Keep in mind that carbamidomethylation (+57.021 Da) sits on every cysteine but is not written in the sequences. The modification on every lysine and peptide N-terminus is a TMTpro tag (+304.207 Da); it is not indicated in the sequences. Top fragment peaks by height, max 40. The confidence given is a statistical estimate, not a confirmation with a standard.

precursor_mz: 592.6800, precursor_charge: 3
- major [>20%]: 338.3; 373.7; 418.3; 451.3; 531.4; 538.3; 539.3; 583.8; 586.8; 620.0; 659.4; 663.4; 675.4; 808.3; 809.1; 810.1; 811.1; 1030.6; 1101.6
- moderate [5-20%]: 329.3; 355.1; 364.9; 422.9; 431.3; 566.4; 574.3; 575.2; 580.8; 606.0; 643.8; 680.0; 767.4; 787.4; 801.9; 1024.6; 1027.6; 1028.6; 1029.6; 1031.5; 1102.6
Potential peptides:
1. LIQQGADAHSK, probability 99%
PTMs: only the fixed ones
Monoisotopic mass: 1775.0187 Da
Mass error: -0.3 ppm
Matched intensity: 60%
Backbone bonds with an ion: 9 of 10
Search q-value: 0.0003
From protein: Hamartin (TSC1, Q92574)
Organism: Homo sapiens
Order not shown by the fragments: G5-A6
Assignments: 338.3 y3(2+), 373.7 y4(2+), 418.3 b1, 431.3 y5(2+), 451.3 y1, 531.4 b2, 538.3 y2, 539.3 y2 iso1, 586.8 p-H2O(3+), 620.0 b9(2+), 659.4 b3, 663.4 b10(2+), 675.4 y3, 680.0 y10(2+), 787.4 b4, 1030.6 b7, 1031.5 b7 iso1, 1101.6 b8, 1102.6 b8 iso1

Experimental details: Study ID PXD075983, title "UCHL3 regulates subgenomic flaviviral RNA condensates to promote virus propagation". Sample source (organism): Homo sapiens. Sample conditions: strain: HEK293; material: streptavidin pulldown of cell lysate; extract: biotinylated proteins (BASU proximity labelling, streptavidin enrichment); mixed conditions: ZIKV sfRNA-BoxB or control RNA motif, Zika virus or mock infection. Proteins were subjected to digestion with trypsin. Recorded with CID fragmentation (instrument: Q Exactive HF). MS2 resolution: low (0.5 m/z tolerance).